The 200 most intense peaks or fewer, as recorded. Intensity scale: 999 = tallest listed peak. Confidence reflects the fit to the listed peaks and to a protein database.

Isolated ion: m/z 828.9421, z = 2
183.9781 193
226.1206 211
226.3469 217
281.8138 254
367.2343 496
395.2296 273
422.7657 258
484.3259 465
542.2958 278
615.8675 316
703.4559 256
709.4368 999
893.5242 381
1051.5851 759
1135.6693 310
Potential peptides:
1. [Gln->pyro-Glu]-QVALFSATM[Oxidation]PQPIVR	0.90
Molecular formula: C75H121N19O21S
Error: -0.5 ppm
Matched intensity: 64%
Backbone bonds with an ion: 4 of 14
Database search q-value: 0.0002
Source protein: ATP-dependent RNA helicase DeaD (deaD-1, Q8KET5)
Taxon: Chlorobaculum tepidum
Order not fixed by the main ion series: Q1-L4, S6-M9, P10-Q11, P12-R15
What each peak is:
709.4368,y6
1051.5851,y10-CH4SO
367.2343,a4
484.3259,y4
893.5242,y8-CH4SO
542.2958,b5
395.2296,b4

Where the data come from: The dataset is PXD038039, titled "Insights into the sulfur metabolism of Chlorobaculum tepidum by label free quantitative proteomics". The sample originates from Chlorobaculum tepidum TLS. Lysis in S-TRAP buffer, TCEP/IAA, S-TRAP digestion, C18 desalting; nanoLC (C18, 45 min gradient for globules, 180 min for cells) on Orbitrap Fusion Lumos, DDA, HCD. Sample details: material: extracellular sulfur globules; time: 20 hours post incubation. Peptides were generated by digestion with trypsin. Fragmentation type: HCD.